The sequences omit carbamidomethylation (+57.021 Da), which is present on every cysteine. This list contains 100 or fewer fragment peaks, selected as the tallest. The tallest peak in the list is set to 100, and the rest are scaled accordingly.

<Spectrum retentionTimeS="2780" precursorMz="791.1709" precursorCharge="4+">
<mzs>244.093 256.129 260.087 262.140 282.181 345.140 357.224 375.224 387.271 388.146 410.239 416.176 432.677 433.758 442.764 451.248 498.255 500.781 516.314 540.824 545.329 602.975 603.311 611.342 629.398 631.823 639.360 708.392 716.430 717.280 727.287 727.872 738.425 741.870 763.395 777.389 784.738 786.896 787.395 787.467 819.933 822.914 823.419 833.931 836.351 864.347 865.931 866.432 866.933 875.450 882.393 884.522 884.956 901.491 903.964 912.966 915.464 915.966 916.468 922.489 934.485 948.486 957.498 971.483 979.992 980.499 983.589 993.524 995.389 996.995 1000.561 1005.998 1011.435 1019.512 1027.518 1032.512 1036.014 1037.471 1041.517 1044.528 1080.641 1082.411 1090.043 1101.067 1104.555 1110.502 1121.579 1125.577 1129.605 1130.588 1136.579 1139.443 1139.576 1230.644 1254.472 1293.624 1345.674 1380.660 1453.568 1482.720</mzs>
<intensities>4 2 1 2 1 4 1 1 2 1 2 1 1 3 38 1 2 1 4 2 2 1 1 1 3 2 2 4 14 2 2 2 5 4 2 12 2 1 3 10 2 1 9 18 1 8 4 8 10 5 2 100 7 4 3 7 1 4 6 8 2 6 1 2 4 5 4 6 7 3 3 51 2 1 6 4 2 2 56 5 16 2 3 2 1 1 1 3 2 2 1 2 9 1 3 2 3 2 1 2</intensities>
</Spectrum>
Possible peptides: {"LSRPGGAVYVETDHALTGADAPVPASLEIVR": "high"}
Modified residues: none | Molecular formula: C139H225N39O45 | Monoisotopic mass: 3160.6517 Da | Matched intensity: 70% | Protein's organism: Cupriavidus necator | Precursor neutral mass: 3160.654 Da
Identified fragments: y(3)+ +IVR at 387.271 | y(4)+ +E at 516.314 | y(5)+ +L at 629.398 | y(6)+ +S at 716.430 | y(7)+ +A at 787.467 | y(8)+ +P at 884.522 | y(8)++ at 442.764 | y(9)+ +V at 983.589 | y(10)+ +P at 1080.641 | y(10)++ at 540.824 | b(3)+ +LSR at 357.224 | b(7)+ at 639.360 | b(8)+ +V at 738.425 | b(9)+ +Y at 901.491 | b(9)++ at 451.248 | b(10)+ +V at 1000.561 | b(10)++ at 500.781 | b(11)+ +E at 1129.605 | b(12)+ +T at 1230.644 | b(13)+ +D at 1345.674 | b(14)++ +H at 741.870 | b(15)++ +A at 777.389 | b(16)++ +L at 833.931 | b(18)++ +TG at 912.966 | b(19)++ +A at 948.486 | b(20)++ +D at 1005.998 | b(21)++ +A at 1041.517 | b(22)++ +P at 1090.043 | b(23)++ +V at 1139.576 | y(8)-H2O++ at 433.758 | b(17)-H2O++ at 875.450 | b(18)-H2O++ at 903.964 | b(20)-H2O++ at 996.995 | b(21)-H2O++ at 1032.512 | int(GAD) at 244.093 | int(PAS) at 256.129 | int(TGAD) at 345.140 | int(PASLE) at 498.255 | int(PASLEI) at 611.342

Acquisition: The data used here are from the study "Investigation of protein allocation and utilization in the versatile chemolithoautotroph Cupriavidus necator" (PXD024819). Species of origin: Cupriavidus necator H16. Conditions of this sample: strain: H16 (DSM 428); genome: GCA_000009285.2; material: whole cells; setting: chemostat steady state; medium: minimal medium, ammonium limitation (fructose carbon source); dilution rate: 0.20 per hour. Enzyme: trypsin. The fragmentation method was HCD, and the measurements were made on Q Exactive HF.